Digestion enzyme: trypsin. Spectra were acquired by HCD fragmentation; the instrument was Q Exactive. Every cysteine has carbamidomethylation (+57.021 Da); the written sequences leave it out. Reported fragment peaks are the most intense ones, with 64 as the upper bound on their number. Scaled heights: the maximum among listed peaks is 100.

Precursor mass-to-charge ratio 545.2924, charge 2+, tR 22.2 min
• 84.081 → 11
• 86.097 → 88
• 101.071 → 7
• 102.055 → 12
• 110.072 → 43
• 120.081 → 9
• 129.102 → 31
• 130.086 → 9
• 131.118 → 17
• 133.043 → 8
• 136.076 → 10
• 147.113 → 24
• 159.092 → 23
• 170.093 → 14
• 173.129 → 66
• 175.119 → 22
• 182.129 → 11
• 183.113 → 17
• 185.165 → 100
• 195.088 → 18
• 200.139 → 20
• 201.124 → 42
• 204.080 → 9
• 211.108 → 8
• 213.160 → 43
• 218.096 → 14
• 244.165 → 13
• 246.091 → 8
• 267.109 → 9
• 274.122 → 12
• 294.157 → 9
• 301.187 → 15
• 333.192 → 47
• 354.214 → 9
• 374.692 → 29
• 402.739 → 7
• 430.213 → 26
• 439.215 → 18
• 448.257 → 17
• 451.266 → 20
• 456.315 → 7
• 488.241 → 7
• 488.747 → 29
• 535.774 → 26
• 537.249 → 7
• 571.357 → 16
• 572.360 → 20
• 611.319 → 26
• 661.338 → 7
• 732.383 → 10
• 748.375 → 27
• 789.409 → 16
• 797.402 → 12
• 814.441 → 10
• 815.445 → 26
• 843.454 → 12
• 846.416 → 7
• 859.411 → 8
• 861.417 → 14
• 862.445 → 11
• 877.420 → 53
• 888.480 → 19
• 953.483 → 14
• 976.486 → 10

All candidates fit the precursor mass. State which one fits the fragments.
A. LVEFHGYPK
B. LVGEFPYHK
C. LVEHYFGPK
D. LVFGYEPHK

Which one? C, LVEHYFGPK. Count of matched b and y ions: 10 for A, 6 for B, 13 for C and 6 for D.

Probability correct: 99%
Peak labels:
* 147.113 = y1
* 244.165 = y2
* 301.187 = y3
* 448.257 = y4
* 611.319 = y5
* 748.375 = y6
* 374.692 = y6^2+
* 877.420 = y7
* 439.215 = y7^2+
* 976.486 = y8
* 488.747 = y8^2+
* 213.160 = b2
* 846.416 = b7
* 129.102 = y1-H2O
* 130.086 = y1-NH3
* 859.411 = y7-H2O
* 430.213 = y7-H2O^2+
* 185.165 = a2
* 267.109 = internal EH
* 84.081 = immonium K-NH3
* 86.097 = immonium L/I
* 102.055 = immonium E
* 110.072 = immonium H
* 120.081 = immonium F
* 136.076 = immonium Y